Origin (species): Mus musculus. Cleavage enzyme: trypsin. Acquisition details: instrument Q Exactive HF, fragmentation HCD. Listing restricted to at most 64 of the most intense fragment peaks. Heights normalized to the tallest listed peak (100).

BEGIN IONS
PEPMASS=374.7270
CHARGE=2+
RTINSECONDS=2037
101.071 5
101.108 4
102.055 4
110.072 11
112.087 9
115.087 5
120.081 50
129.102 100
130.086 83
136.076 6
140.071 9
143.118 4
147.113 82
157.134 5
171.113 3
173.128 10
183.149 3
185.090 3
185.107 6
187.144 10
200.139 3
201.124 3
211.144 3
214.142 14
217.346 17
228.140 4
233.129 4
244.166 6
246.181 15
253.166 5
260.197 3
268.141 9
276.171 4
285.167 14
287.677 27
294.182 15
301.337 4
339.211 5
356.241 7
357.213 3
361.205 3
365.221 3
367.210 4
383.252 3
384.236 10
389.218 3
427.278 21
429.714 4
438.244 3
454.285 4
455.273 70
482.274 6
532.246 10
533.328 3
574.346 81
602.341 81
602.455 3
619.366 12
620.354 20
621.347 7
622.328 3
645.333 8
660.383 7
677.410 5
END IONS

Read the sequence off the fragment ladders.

Precursor neutral mass is 747.439 Da (m/z 374.7270, charge state 2+).

Series: y; read from: C-terminus; start: water plus a proton (19.018):
y1 147.113: +128.095 = K
y2 294.182: +147.069 = F
y3 365.221: +71.039 = A
y 677.410: +312.189 = tentatively R + R
Difference between MH+ and the last y ion: 71.04 = A

The b ions, taken from the N-terminus, build up from a proton (1.007):
b 285.167: +284.160 = tentatively Q + R, order unknown
b 384.236: +99.069 = V
b 455.273: +71.037 = A
b 602.341: +147.068 = F
Final b -> MH+ less water: 128.10 = K

Given the precursor mass, the b ion at 285.167 and the y ion at 677.410 break bonds that are 213.12 apart: tentatively G + R, or N + V, order unknown

These steps get as far as A<gap 213.12>VAFK, leaving the gaps open.

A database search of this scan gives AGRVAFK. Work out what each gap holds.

The gap of 213.12 is GR, calculated 213.123.
The peptide's calculated mass is 747.439 Da.

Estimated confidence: 0.98
Peak annotations:
* 147.113 = y1 +K
* 294.182 = y2 +F
* 365.221 = y3 +A
* 677.410 = y6 +GRV
* 339.211 = y6++
* 285.167 = b3 +AGR
* 384.236 = b4 +V
* 455.273 = b5 +A
* 228.140 = b5++
* 602.341 = b6 +F
* 129.102 = y1-H2O
* 130.086 = y1-NH3
* 276.171 = y2-H2O
* 660.383 = y6-NH3
* 268.141 = b3-NH3
* 367.210 = b4-NH3
* 438.244 = b5-NH3
* 101.071 = a2
* 356.241 = a4
* 427.278 = a5
* 574.346 = a6
* 143.118 = int. VA-CO
* 171.113 = int. VA
* 101.108 = K immonium
* 112.087 = R-NH3 immonium
* 120.081 = F immonium